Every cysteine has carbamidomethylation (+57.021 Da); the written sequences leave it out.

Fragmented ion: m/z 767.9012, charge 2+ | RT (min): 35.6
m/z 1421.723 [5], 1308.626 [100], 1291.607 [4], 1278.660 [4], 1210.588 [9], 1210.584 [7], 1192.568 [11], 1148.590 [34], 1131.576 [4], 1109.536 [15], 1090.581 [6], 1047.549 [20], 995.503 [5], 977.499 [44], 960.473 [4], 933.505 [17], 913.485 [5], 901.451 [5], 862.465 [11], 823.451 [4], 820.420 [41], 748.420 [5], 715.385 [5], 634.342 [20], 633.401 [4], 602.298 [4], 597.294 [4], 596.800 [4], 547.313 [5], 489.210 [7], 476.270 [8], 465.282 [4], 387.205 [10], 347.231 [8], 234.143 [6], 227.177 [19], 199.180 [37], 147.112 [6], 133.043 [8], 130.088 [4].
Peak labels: [(147.112, "y(1) +K"), (234.143, "y(2) +S"), (347.231, "y(3) +L"), (476.270, "y(4) +E"), (547.313, "y(5) +A"), (634.342, "y(6) +S"), (820.420, "y(7) +W"), (933.505, "y(8) +L"), (1047.549, "y(9) +N"), (1148.590, "y(10) +T"), (1308.626, "y(11) +C"), (1421.723, "y(12) +I"), (227.177, "b(2) +II"), (387.205, "b(3) +C"), (602.298, "b(5) +TN"), (715.385, "b(6) +L"), (901.451, "b(7) +W"), (130.088, "y(1)-NH3"), (1131.576, "y(10)-NH3"), (1291.607, "y(11)-NH3"), (199.180, "a(2)"), (489.210, "int. ICTN"), (133.043, "imm C(cam)")]
Top candidate: IICTNLWSAELSK (99%)
Elemental formula: C68H111N17O21S
Theoretical neutral mass: 1533.7861 Da
Matched intensity: 72%
Neutral mass: 1533.788 Da
Residues the ladder does not order: none

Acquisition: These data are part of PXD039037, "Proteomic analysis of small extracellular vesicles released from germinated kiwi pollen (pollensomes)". Taxon: Actinidia chinensis. Sample conditions: material: extracellular vesicles from pollen; treatment: germinated pollen; medium: germination medium (10% sucrose, boric acid, calcium nitrate). Cleavage enzyme: trypsin. Source instrument: TripleTOF 6600.